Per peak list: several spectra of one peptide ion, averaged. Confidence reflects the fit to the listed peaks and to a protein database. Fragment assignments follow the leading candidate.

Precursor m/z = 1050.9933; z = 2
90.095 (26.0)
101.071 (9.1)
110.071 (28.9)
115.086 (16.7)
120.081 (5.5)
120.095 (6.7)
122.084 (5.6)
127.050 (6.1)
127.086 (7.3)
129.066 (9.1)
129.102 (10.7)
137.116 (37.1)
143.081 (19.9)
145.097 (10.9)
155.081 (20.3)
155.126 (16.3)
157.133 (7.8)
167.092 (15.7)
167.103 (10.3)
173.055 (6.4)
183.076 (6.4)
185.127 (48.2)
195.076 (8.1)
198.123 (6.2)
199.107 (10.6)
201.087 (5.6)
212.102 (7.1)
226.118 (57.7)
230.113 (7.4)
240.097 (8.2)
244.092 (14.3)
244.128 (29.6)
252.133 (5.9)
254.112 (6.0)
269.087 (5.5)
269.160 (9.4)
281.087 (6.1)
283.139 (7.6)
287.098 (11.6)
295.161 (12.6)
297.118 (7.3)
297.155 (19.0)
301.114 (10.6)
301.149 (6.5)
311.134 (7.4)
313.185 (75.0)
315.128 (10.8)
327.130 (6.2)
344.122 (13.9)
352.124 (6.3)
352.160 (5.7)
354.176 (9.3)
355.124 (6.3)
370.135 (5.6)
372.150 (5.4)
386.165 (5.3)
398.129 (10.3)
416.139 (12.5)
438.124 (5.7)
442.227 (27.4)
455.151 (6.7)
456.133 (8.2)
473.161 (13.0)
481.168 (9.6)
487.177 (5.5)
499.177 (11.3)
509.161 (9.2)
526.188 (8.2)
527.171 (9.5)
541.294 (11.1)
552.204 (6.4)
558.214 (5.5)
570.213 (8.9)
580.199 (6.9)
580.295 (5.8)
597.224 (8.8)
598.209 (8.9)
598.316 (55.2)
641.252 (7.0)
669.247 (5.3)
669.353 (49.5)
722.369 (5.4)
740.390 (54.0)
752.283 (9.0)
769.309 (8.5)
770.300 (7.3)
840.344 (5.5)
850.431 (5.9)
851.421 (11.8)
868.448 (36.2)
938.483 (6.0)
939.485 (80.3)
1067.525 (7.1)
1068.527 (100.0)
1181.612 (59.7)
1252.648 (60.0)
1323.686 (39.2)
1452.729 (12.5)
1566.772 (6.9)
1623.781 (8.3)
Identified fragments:
imm. Q	101.07
a2	115.09
b2	143.08
b3-18	226.12
b3	244.13
b4-18	297.16
b5-18	354.18
b8-17	641.25
y14^2	722.37
b9-18	769.31
b9-17	770.30
b10-18	840.34
Ranked matches:
  AATAGN[Deamidated]GNEAAIEAQ[Deamidated]AAGVEQR [0.35]
  AATAGN[Deamidated]GNEAAIEAQAAGVEQ[Deamidated]R [0.20]
Too few site-determining ions to place the modification firmly.

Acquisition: Taxonomy: Escherichia coli. Acquired with HCD fragmentation.